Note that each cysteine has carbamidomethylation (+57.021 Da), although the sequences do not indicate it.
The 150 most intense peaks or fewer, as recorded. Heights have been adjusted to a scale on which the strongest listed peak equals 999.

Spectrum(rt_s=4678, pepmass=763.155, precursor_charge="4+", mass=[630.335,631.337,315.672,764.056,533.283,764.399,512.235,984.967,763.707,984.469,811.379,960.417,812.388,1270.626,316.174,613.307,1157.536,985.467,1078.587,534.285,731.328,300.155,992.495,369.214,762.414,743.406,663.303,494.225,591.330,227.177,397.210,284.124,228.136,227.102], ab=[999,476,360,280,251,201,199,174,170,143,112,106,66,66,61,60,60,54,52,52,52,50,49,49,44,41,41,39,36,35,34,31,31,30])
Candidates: {"LIPEGIDIGEPLTDCLKDVDLIPPFNR": 0.60}
Peaks accounted for: 533.283 is y4; 630.335 is y5; 315.672 is y5++; 227.177 is b2; 613.307 is y5-NH3; 227.102 is int(PE); 284.124 is int(PEG); 300.155 is int(EGI); 397.210 is int(IPEG); 512.235 is int(PEGID); 316.174 is y5++ 13C; 534.285 is y4 13C; 631.337 is y5 13C

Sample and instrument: The biological source of the sample is Homo sapiens. Recorded for this sample: strain: HEK293T; material: cells; treatment: paclitaxel (mitotic arrest); time: mitosis; medium: DMEM with 10% fetal bovine serum; extract: anti-FLAG immunoprecipitation, in-gel digest. Cleavage enzyme: trypsin. MS/MS on Q Exactive HF, fragmentation by HCD.